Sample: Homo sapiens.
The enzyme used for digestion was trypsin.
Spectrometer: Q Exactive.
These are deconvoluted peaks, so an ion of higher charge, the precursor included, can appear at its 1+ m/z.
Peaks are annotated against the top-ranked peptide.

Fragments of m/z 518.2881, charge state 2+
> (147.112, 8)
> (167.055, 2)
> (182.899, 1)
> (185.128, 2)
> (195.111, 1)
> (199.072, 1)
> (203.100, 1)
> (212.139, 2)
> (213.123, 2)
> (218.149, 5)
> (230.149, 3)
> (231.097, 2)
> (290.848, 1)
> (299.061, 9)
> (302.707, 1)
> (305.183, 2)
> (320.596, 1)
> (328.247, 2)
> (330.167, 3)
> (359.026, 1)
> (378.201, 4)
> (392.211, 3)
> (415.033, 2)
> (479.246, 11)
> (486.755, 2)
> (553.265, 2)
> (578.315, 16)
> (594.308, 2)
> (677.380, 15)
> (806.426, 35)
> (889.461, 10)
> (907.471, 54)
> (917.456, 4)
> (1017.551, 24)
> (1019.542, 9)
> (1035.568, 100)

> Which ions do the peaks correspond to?
y1 +K at 147.11, y2 +A at 218.15, y3 +S at 305.18, y4 +S at 392.21, y5 +S at 479.25, y6 +V at 578.32, y7 +V at 677.38, y8 +E at 806.43, y9 +T at 907.47, b2 +KT at 230.15, b9 at 889.46, b2-H2O at 212.14, b2-NH3 at 213.12, parent at 1035.57, internal TE-CO at 203.10, internal TE at 231.10, internal TEV at 330.17

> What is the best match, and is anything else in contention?
1. KTEVVSSSAK, 99%